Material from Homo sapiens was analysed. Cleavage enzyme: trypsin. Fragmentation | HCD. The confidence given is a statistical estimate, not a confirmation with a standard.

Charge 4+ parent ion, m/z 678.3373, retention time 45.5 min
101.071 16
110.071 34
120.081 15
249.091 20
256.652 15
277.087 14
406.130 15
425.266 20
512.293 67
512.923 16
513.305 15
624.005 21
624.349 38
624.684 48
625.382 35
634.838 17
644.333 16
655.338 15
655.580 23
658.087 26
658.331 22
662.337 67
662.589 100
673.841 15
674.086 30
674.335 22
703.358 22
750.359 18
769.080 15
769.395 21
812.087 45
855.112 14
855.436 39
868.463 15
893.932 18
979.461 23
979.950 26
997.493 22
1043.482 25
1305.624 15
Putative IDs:
  M[Oxidation]EEIGRISIEMHGTLEDQLSHLR	confident
Modifications: oxidation on M1
Error: -0.5 ppm
Explained intensity: 50%
Protein match: Alpha-actinin-1 (ACTN1, P12814)
Protein positions: 650-672
Residues whose order the peaks leave open: I4-E10, T14-E16, H21-R23
Ion assignments:
101.071 Imm-Q
110.071 Imm-H
249.091 a2+
256.652 y4++
277.087 b2+
406.130 b3+
425.266 y3+
512.293 y4+
512.923 y13+++
625.382 y5+
634.838 y11++
673.841 prec-H2O++++
674.086 prec-NH3++++
674.335 prec-NH3++++ isotope
703.358 y12++
750.359 b13++
769.080 y20+++
812.087 y21+++
855.112 y22+++
868.463 y7+
979.461 b17++
1043.482 b18++
1305.624 b11+